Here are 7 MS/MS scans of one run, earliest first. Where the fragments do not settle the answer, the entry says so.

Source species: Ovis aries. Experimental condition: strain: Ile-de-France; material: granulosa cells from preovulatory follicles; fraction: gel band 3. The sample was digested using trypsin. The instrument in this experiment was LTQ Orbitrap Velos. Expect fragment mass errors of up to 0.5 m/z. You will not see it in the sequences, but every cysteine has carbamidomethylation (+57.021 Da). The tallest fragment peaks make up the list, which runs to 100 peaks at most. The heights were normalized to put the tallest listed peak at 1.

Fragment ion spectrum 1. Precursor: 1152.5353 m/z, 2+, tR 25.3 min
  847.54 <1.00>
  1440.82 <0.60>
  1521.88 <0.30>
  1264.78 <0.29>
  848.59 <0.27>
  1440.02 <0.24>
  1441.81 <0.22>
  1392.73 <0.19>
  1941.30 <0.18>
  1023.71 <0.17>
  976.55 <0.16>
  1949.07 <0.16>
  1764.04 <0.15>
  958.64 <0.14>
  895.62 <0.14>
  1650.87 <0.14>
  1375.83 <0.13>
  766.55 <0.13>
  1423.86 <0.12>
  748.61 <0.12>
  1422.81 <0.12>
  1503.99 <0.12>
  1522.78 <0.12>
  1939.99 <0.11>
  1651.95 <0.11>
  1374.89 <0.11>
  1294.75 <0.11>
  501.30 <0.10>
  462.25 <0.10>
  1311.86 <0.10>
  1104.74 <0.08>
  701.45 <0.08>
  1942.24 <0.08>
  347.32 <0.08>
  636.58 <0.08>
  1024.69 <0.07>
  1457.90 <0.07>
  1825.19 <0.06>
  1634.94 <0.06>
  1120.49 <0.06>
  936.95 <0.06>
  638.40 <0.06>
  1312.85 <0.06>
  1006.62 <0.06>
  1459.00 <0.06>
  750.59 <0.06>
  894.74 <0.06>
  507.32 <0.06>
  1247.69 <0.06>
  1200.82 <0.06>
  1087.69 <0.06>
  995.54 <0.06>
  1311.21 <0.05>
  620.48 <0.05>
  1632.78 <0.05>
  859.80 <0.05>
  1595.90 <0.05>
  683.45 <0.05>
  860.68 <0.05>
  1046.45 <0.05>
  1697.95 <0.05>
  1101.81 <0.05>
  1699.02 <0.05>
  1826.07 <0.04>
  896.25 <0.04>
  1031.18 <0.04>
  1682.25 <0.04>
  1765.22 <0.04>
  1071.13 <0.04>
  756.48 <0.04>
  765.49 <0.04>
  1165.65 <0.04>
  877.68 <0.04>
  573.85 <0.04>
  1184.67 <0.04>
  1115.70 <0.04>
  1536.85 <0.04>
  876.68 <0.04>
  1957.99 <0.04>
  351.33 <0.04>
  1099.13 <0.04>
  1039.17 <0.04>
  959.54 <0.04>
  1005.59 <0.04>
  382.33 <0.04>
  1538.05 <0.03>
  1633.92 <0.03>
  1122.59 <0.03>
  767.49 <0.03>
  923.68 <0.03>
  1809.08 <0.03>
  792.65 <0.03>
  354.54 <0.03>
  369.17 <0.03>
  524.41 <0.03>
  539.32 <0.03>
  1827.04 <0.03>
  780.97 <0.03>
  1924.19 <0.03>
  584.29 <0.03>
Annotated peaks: 347.32 y3 +TVK | 462.25 y4 +D | 750.59 y6 +CQ | 847.54 y7 +P | 976.55 y8 +E | 1104.74 y9 +Q | 1264.78 y10 +C | 1392.73 y11 +Q | 1521.88 y12 +E | 1650.87 y13 +E | 1764.04 y14 +L | 1949.07 y16 +GQ | 1200.82 b10 | 1457.90 b12 +QE | 1957.99 b16 | 958.64 y8-H2O | 1087.69 y9-NH3 | 1247.69 y10-NH3 | 1374.89 y11-H2O | 1375.83 y11-NH3 | 1632.78 y13-H2O | 524.41 b5-NH3 | 636.58 b6-H2O | 765.49 b7-H2O | 766.55 b7-NH3 | 894.74 b8-H2O | 895.62 b8-NH3 | 1023.71 b9-NH3 | 1311.86 b11-NH3 | 1440.02 b12-H2O | 1440.82 b12-NH3 | 1536.85 b13-H2O | 1697.95 b14-NH3 | 1939.99 b16-H2O | 767.49 b7-NH3 13C | 848.59 y7 13C | 1312.85 b11-NH3 13C | 1441.81 b12-NH3 13C | 1459.00 b12 13C | 1522.78 y12 13C | 1538.05 b13-H2O 13C | 1651.95 y13 13C | 1699.02 b14-NH3 13C | 1765.22 y14 13C
Putative peptide: QKVGQLEEQCQEPCQDTVK
Conf.: 0.99

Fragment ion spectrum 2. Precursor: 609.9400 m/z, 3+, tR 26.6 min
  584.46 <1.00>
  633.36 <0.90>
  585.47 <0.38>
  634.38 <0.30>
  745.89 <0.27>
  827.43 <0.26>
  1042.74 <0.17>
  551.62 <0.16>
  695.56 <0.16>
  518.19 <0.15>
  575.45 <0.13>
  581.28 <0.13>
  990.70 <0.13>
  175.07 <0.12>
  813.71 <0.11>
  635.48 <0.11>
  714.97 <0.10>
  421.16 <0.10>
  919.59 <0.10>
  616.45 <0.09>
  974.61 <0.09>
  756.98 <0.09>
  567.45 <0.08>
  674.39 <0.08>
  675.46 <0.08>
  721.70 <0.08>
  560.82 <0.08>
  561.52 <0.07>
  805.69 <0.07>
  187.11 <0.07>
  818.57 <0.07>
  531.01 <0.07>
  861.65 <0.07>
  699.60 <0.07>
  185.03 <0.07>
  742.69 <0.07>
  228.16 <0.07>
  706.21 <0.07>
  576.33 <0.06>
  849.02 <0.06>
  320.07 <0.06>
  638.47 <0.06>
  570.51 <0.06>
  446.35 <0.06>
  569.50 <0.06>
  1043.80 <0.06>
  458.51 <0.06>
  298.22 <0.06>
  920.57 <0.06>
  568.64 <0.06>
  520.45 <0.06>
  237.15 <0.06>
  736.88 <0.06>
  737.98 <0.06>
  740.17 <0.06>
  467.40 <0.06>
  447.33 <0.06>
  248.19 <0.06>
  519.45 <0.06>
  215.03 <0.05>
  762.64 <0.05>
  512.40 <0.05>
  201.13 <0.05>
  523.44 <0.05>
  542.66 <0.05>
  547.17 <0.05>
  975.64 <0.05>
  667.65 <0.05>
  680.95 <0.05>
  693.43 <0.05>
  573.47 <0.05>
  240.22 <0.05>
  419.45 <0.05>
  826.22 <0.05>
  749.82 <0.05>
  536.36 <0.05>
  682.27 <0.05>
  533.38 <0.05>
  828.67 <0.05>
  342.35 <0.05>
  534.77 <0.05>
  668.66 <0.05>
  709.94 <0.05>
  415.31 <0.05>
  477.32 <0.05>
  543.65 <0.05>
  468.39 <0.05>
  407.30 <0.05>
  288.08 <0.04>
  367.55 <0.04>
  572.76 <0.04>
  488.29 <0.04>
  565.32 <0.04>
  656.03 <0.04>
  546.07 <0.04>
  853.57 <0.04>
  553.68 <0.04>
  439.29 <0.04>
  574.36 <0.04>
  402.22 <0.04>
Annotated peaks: -
Putative peptide: no reliable match

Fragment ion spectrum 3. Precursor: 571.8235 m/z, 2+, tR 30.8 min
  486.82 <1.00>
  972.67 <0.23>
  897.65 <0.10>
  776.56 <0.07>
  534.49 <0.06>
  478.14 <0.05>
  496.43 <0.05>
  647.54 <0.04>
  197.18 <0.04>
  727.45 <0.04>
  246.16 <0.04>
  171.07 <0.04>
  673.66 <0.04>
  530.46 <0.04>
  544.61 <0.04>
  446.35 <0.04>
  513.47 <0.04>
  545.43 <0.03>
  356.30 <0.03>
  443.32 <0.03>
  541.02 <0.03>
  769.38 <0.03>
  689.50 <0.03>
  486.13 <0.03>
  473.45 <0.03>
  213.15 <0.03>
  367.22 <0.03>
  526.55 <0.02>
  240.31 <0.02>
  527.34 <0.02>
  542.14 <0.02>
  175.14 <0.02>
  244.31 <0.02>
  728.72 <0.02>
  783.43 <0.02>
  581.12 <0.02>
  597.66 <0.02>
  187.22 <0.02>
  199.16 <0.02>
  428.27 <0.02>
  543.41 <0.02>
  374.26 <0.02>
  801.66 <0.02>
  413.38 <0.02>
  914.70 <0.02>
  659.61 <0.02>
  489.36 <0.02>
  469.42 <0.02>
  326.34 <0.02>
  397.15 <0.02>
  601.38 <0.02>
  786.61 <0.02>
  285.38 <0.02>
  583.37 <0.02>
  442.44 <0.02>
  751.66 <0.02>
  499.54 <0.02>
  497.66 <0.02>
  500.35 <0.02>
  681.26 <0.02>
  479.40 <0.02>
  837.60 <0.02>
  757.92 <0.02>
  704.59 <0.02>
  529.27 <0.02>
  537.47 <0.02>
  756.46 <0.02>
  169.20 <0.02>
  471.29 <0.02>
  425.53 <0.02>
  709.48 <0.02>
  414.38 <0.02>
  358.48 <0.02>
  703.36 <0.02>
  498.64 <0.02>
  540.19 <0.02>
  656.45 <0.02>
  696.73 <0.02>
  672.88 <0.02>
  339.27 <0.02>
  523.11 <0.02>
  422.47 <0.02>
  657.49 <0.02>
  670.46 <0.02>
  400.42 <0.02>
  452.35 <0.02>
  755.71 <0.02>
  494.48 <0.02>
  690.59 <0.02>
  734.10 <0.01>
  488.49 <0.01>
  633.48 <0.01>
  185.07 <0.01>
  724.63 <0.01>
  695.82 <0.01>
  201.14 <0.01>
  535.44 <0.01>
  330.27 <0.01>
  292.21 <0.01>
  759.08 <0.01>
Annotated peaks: 473.45 y4 | 647.54 y6 +SS | 776.56 y7 +E | 972.67 y9 +PV | 486.82 y9++ | 496.43 b5 | 897.65 b9 | 543.41 y5-NH3 | 240.31 a3
Putative peptide: AVPVESSVQKV
Conf.: 0.95

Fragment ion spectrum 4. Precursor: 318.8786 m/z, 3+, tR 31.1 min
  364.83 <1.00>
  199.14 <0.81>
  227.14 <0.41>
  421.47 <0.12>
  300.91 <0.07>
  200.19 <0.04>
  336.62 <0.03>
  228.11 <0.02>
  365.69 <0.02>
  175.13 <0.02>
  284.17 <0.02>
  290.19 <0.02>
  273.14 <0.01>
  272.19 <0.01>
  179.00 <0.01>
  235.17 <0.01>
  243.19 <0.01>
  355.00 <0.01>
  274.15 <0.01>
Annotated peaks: 364.83 y7++ | 421.47 y8++ +L | 227.14 b2 +LL | 199.14 a2
Putative peptide: LLGGLAVRR
Conf.: 0.65
Lower-ranked matches: another sequence or form (confidence 0.35)

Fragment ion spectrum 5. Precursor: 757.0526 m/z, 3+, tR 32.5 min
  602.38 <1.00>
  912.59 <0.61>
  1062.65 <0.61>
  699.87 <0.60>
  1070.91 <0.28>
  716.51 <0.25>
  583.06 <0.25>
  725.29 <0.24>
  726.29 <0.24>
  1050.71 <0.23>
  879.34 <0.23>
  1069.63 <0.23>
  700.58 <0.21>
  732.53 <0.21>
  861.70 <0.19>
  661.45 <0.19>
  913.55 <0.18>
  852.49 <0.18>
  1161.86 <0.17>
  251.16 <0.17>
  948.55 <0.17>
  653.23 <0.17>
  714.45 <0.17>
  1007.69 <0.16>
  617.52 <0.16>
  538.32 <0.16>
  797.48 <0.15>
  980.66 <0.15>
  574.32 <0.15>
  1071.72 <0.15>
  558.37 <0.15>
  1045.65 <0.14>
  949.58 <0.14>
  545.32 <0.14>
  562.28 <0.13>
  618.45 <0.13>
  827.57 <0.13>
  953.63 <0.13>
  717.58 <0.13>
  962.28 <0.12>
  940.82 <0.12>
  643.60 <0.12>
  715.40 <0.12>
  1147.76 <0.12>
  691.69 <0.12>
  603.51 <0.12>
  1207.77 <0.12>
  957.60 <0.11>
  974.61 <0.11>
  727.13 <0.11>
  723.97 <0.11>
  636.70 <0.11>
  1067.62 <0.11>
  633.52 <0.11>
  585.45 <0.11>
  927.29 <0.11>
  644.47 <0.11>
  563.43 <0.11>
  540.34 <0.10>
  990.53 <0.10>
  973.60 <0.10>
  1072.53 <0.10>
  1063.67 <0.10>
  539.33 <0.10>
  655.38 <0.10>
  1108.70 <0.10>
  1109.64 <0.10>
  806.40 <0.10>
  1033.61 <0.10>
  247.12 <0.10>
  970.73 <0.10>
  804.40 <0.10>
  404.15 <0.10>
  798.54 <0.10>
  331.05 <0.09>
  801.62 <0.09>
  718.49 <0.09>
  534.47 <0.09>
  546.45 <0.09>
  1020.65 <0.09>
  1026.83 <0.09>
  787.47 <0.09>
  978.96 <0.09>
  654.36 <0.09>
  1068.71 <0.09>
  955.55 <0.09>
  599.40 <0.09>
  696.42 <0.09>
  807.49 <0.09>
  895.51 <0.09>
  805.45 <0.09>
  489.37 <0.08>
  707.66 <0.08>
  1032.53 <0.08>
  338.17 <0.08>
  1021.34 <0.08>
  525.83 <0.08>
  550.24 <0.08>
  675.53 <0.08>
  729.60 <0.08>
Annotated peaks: 489.37 y5 | 617.52 y6 +K | 732.53 y7 +D | 948.55 y9 +SE | 1062.65 y10 +N | 940.82 y18++ | 1020.65 y19++ +C | 562.28 b5 | 980.66 b9 | 1108.70 b10 +Q | 1207.77 b11 +V | 1026.83 b19++ | 545.32 b5-NH3 | 661.45 b6 or b12++ | 1063.67 y10 13C
Putative peptide: KTCTAVAFTQVNSEDKSALAK
Conf.: 0.99

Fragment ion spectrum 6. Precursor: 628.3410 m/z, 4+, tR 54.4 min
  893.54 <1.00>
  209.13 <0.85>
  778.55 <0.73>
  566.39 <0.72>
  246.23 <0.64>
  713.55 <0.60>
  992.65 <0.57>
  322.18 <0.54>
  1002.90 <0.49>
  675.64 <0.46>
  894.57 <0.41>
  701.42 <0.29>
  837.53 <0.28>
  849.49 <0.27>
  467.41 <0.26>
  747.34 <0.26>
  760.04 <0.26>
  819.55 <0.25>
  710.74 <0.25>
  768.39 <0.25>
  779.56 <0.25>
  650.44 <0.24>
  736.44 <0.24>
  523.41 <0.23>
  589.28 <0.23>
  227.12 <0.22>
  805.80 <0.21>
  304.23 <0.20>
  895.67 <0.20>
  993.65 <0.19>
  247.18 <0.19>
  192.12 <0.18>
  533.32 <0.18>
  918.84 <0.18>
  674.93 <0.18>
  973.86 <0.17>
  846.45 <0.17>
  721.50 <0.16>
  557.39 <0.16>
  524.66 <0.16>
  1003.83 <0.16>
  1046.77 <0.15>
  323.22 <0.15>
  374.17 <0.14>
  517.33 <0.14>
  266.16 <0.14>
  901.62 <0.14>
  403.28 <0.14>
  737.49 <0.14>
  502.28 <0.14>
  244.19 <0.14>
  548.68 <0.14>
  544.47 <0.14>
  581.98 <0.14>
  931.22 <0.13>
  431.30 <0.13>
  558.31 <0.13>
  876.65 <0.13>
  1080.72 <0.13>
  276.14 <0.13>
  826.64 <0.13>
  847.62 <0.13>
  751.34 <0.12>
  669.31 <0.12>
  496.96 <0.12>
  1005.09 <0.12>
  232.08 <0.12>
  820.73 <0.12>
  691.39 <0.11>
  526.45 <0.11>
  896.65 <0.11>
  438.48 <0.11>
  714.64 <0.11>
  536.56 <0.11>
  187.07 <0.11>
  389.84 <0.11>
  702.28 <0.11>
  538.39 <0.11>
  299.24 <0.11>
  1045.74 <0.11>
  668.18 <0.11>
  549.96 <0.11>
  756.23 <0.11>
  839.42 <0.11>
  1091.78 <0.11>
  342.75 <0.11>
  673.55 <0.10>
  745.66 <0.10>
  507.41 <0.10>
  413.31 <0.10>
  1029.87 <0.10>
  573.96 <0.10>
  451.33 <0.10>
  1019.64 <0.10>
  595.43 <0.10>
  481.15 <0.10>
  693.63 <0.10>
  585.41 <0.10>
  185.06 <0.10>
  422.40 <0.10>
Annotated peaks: 246.23 y2 +VK | 650.44 y5 +FKE | 721.50 y6 +A | 778.55 y7 +G | 893.54 y8 +D | 992.65 y9 +V | 1091.78 y10 +V | 668.18 y13++ +ATA | 1002.90 y19++ | 209.13 b2 +AH | 322.18 b3 +L | 507.41 b5 +GK | 901.62 b9 | 451.33 b9++ | 674.93 b13++ | 760.04 b15++ +AV | 931.22 b19++ | 304.23 b3-H2O | 779.56 y7 13C | 894.57 y8 13C | 993.65 y9 13C
Putative peptide: AHLGKPAPEFQATAVVDGAFKEVK
Conf.: 0.99

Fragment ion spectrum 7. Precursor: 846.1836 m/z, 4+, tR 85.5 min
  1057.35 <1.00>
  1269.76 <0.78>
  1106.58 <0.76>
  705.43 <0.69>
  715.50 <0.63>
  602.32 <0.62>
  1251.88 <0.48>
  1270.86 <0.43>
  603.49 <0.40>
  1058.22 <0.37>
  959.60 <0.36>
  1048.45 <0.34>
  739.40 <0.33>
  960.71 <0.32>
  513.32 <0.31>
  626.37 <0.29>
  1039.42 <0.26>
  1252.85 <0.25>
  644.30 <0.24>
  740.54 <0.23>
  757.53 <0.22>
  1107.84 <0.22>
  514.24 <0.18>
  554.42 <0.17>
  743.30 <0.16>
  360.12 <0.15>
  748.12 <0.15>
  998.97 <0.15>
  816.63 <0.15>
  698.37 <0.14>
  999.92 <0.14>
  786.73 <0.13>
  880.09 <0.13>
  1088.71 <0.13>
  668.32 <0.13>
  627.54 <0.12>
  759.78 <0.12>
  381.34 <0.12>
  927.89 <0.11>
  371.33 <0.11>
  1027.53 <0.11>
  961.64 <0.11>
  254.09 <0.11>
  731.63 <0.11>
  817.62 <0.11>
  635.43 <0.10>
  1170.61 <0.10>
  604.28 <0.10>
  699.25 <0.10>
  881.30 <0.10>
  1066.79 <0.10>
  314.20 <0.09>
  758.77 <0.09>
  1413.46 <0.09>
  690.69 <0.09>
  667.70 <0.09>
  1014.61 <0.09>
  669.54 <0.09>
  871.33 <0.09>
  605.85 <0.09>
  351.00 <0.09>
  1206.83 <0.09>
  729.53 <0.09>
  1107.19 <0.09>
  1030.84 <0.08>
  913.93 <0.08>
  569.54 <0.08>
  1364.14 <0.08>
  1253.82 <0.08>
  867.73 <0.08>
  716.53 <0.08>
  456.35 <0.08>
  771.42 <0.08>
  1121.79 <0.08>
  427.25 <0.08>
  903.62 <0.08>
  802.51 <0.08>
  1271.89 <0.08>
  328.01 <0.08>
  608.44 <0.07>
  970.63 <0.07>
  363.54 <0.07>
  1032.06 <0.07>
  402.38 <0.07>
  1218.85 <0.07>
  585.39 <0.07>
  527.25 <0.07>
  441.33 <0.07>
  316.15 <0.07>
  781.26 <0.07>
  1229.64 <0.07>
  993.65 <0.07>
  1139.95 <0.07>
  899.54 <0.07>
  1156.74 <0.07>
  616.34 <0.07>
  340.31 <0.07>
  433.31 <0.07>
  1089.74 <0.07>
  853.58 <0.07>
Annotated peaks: 360.12 y3 +NVK | 602.32 y5 +NQ | 715.50 y6 +I | 816.63 y7 +T | 903.62 y8 +S | 1057.35 y20++ | 705.43 y20+++ | 759.78 y21+++ +Y | 371.33 b4 | 644.30 b6 +CL | 757.53 b7 +I | 959.60 b9 +SD | 1106.58 b10 +F | 585.39 y5-NH3 | 513.32 b5-H2O | 626.37 b6-H2O | 739.40 b7-H2O | 1088.71 b10-H2O | 853.58 b16-H2O++ | 729.53 a7 | 1269.76 b11 or y23++ | 627.54 b6-H2O 13C | 716.53 y6 13C | 1089.74 b10-H2O 13C
Putative peptide: ATVVCLISDFYPGSVNVVWKADGSTINQNVK
Conf.: 0.90